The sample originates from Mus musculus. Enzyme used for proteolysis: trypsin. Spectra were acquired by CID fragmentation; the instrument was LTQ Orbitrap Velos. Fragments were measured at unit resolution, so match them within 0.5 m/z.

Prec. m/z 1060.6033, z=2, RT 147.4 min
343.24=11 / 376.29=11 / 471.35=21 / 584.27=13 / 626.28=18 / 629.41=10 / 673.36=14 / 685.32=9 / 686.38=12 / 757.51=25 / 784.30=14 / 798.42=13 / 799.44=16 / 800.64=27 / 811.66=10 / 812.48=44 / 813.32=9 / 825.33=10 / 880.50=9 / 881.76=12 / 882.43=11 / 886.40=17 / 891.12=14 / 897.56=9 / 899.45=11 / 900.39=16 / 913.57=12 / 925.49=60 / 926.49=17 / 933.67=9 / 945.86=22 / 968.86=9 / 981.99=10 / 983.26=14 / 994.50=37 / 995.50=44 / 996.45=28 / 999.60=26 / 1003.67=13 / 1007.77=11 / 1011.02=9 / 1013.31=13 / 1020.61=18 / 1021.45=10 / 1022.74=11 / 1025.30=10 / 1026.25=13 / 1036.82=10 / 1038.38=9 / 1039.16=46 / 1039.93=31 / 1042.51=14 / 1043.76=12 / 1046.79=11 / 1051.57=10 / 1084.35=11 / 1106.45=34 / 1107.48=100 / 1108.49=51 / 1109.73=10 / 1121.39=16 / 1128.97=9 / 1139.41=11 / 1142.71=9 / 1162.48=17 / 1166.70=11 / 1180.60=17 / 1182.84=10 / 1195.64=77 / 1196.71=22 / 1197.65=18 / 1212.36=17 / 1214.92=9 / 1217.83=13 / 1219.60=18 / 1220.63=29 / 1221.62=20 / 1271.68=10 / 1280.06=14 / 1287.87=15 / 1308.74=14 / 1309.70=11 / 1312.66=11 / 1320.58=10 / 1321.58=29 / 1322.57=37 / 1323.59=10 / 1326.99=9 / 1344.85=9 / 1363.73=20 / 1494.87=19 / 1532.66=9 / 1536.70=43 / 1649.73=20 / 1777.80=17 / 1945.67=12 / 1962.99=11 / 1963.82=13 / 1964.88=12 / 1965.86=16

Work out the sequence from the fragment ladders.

The neutral mass is 2119.192 Da for the 2+ precursor at m/z 1060.6033.

Reading from the C-terminal end, the y series starts at water plus a proton (19.018):
y1 376.29: +357.27 = K(+229.16)
y3 626.28: +249.99 = a gap that fits H + L/I, or S + Y (order open)
y4 757.51: +131.23 = M
y5 886.40: +128.89 = E
y6 999.60: +113.20 = L/I
y8 1195.64: +196.04 = a gap that fits P + V (order open)
y9 1308.74: +113.10 = L/I
y10 1536.70: +227.96 = C(+125.05)
y11 1649.73: +113.03 = L/I
y12 1777.80: +128.07 = Q
Beyond the last y ion, up to the whole peptide (MH+): 342.40 = L/I with the terminal +229.16

b series, read from the N-terminus, starting from a proton (1.007):
b1 343.24: +342.23 = L/I with the terminal +229.16
b2 471.35: +128.11 = Q
b3 584.27: +112.92 = L/I
b4 812.48: +228.21 = C(+125.05)
b5 925.49: +113.01 = L/I
b6 1022.74: +97.25 = P
b ion 1363.73: +340.99 = a gap that fits C(+125.05) + L/I (order open)
b ion 1494.87: +131.14 = M
Gap from the last b ion to MH+ - H2O: 607.32 = an unresolved gap

b 1022.74 plus y 999.60 differs from the neutral mass plus two protons by 98.87 = V

That gives [+229.1629]-LQLC[+125.0477]LPVLEM<gap 249.99>K[+229.1629]; these steps do not settle the rest. Each L may be isoleucine.

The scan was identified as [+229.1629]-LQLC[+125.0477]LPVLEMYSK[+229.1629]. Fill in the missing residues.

249.99 = YS (calculated 250.095)
Peptide mass: 2119.183 Da (calculated).

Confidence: 99%
Labelled peaks: 1195.64 y8, 925.49 b5, 812.48 b4, 1536.70 y10, 999.60 y6, 757.51 y4, 1196.71 y8 13C, 471.35 b2, 1363.73 b9, 1649.73 y11, 1494.87 b10, 626.28 y3, 1777.80 y12, 886.40 y5, 926.49 b5 13C, 1308.74 y9, 584.27 b3, 343.24 b1, 376.29 y1, 1022.74 b6, 1309.70 y9 13C, 1051.57 parent-H2O++, 897.56 a5, 813.32 b4 13C